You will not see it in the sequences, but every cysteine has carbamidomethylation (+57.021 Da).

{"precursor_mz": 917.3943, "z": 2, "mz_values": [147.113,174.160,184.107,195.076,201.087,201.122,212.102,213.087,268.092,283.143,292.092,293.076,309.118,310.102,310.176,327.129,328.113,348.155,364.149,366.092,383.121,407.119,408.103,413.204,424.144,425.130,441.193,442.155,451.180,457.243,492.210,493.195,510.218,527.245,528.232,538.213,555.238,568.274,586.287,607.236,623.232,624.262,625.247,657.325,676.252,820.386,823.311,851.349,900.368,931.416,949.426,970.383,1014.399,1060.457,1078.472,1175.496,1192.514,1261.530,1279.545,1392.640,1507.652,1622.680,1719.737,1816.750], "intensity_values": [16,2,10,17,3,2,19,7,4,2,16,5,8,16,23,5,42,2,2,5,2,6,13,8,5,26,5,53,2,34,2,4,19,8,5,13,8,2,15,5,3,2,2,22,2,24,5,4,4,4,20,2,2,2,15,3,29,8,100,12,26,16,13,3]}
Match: NPDDISNEEYAEFYK
Estimated probability: 0.99
PTMs: none
Molecular formula: C81H112N18O31
Precursor mass error: -0.0 ppm
Explained intensity: 84%
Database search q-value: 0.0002
Source protein: Heat shock protein 90 (hsp-90, Q18688)
Location: 271-285
Species: Caenorhabditis elegans
Residues whose order the peaks leave open: none
Ion assignments: y1 at 147.113, a2 at 184.107, b2-NH3 at 195.076, internal AE at 201.087, internal IS at 201.122, b2 at 212.102, internal PD at 213.087, b3-H2O at 309.118, b3-NH3 at 310.102, y2 at 310.176, b3 at 327.129, internal PDD at 328.113, internal AEF at 348.155, internal EYA at 364.149, b4-H2O at 424.144, b4-NH3 at 425.130, b4 at 442.155, y3 at 457.243, internal EEYA at 493.195, a5 at 527.245, internal PDDIS at 528.232, b5-NH3 at 538.213, b5 at 555.238, y4-H2O at 568.274, y4 at 586.287, b6-H2O at 624.262, b6-NH3 at 625.247, y5 at 657.325, y6 at 820.386, y7-H2O at 931.416, y7 at 949.426, b9 at 1014.399, y8-H2O at 1060.457, y8 at 1078.472, y9-NH3 at 1175.496, y9 at 1192.514, y10-H2O at 1261.530, y10 at 1279.545, y11 at 1392.640, y12 at 1507.652, y13 at 1622.680, y14 at 1719.737

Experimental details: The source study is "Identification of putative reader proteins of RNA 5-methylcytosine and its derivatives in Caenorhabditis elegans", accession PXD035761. Sample source (organism): Caenorhabditis elegans. The sample: material: whole worm lysate, RNA bait pulldown; time: gravid adult; medium: NGM plates with E. coli HB101. Protease: trypsin. Spectra from Q Exactive. Where isotope peaks gave a fragment's charge, it was converted to its singly charged m/z.